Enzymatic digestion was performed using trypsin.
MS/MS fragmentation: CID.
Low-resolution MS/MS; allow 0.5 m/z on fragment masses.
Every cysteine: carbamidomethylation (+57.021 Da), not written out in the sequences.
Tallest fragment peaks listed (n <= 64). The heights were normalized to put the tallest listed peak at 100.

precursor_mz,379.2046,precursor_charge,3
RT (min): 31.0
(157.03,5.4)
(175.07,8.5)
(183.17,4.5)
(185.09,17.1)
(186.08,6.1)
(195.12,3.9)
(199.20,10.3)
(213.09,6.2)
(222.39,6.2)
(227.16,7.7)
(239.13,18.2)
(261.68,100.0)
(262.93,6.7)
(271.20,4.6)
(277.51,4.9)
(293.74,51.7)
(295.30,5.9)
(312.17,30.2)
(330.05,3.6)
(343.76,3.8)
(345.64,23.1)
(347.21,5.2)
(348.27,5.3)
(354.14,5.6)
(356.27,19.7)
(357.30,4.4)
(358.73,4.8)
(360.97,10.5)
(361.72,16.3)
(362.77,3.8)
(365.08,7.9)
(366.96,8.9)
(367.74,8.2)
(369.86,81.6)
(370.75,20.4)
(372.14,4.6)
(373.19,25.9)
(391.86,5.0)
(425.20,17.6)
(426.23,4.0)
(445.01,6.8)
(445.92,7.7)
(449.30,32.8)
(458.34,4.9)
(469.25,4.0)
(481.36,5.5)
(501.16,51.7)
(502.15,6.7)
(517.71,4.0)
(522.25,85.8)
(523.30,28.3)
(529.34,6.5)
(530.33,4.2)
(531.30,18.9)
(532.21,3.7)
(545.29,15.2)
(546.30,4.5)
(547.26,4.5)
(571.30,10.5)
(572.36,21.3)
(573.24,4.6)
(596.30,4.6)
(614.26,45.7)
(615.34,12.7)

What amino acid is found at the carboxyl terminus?
R = arginine.

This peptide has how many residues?
Length: 9 residues.

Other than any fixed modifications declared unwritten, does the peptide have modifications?
Modifications to report: none.

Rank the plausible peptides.
THDFLPIHR
Est. probability: 99%

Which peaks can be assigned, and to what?
- 175.07: y1
- 239.13: b2
- 261.68: y4++
- 312.17: y2
- 345.64: y8+++
- 354.14: b3
- 356.27: b6++
- 373.19: precursor-H2O+++
- 425.20: y3
- 426.23: y3 isotope
- 449.30: y7++
- 501.16: b4
- 502.15: b4 isotope
- 517.71: y8++
- 522.25: y4
- 523.30: y4 isotope
- 614.26: b5
- 615.34: b5 isotope

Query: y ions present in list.
y1, y2, y3, y4, y7 and y8.

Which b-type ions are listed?
b2, b3, b4, b5 and b6.

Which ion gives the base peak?
mz=261.68; ion=y4++; description=the last 4 residues (PIHR), charge 2+

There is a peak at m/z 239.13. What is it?
m/z 239.13 is due to b2, that is, the first 2 residues (TH), charge 1+.